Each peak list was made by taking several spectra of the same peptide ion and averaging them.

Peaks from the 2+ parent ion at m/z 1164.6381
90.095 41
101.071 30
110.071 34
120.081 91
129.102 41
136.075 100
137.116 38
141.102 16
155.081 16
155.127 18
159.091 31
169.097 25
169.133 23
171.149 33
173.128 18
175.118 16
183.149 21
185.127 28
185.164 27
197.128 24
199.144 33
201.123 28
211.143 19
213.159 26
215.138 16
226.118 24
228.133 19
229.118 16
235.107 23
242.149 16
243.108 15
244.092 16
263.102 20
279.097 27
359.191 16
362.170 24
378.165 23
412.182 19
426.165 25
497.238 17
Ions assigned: 155.13 y(1) +K(+8.01), 199.14 b(2) +VV, 137.12 y(1)-H2O, 171.15 a(2), 244.09 int(GDA), 362.17 int(DFV), 378.17 int(VYD), 426.17 int(YDF), 101.07 imm Q, 120.08 imm F, 136.08 imm Y
Peptide candidates:
1. VVYDFVNVIQGDATLNQALIK(+8.01) [0.60]
2. none of these [0.40]

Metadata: Source organism: Escherichia coli. Fragmentation technique: HCD.